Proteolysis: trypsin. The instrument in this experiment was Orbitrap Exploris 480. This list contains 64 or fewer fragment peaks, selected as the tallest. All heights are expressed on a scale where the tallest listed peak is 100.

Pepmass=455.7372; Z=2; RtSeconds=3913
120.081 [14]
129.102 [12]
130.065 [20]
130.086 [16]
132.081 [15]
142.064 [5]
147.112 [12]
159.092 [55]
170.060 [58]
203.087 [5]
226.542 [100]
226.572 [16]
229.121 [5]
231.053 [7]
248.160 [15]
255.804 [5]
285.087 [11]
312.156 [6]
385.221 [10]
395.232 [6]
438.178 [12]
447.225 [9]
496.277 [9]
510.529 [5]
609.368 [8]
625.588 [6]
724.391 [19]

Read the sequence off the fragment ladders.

Charge 2+ and m/z 455.7372 put the neutral mass of the precursor at 909.460 Da.

The y series goes from the C-terminus, and its starting value is water plus a proton (19.018):
y1 147.112: +128.094 = K
y2 248.160: +101.048 = T
y3 395.232: +147.072 = F
y4 496.277: +101.045 = T
y5 609.368: +113.091 = L/I
y6 724.391: +115.023 = D
Step from the last y ion to MH+: 186.08 = W

The matched peptide is WDLTFTK, calculated mass 909.460 Da. Telling L from I takes more than these masses.

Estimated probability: 0.99
Annotation: immonium F = 120.081 | y1-H2O = 129.102 | y1-NH3 = 130.086 | y1 = 147.112 | immonium W = 159.092 | y2 = 248.160 | y3 = 395.232 | p-NH3²⁺ = 447.225 | y4 = 496.277 | y5 = 609.368 | y6 = 724.391